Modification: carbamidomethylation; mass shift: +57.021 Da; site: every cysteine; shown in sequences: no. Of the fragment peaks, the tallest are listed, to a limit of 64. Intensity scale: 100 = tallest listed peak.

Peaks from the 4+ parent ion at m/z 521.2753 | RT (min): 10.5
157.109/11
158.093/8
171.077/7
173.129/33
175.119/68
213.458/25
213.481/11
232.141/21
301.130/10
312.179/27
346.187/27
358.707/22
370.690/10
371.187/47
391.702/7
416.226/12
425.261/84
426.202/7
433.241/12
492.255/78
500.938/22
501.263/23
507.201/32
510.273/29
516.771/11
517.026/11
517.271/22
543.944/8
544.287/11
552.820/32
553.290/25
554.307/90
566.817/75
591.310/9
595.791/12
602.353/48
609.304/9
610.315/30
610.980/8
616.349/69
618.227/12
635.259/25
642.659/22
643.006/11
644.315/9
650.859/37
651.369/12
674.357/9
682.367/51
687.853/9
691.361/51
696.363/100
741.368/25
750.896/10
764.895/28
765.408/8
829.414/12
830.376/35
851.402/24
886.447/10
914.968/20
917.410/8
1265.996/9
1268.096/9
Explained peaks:
ion	m/z
y1+ +R	175.119
y2+ +H	312.179
y3+ +L	425.261
y4+ +E	554.307
y5+ +H	691.361
y5++	346.187
y6+ +C	851.402
y6++	426.202
y10++	609.304
y16++	914.968
y16+++	610.315
y17+++ +P	642.659
b8++	433.241
b10++ +PG	510.273
b11++ +L	566.817
b12++ +V	616.349
b13++ +C	696.363
b14++ +H	764.895
b15++ +E	829.414
b15+++	553.290
y1-H2O+	157.109
y1-NH3+	158.093
b5-NH3+	492.255
b10-H2O++	501.263
b13-NH3++	687.853
prec-H2O++++	516.771
prec-NH3++++	517.026
prec-NH3++++ iso1	517.271
ID: RPPGTAERPGLVCHELHR
Match confidence: 0.99
Modifications: only the fixed ones | Chemical formula: C88H144N32O25S | Explained intensity: 60% | Source protein: Collagen alpha-3(V) chain (COL5A3, P25940) | Residues: 1532-1549 | Protein's organism: Homo sapiens | Neutral mass: 2081.072 Da | Order taken from the database: P3-R8, P9-G10

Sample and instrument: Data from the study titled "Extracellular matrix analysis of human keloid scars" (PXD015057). The sample was obtained from Homo sapiens. The protease here was trypsin. The instrument in this experiment was Q Exactive.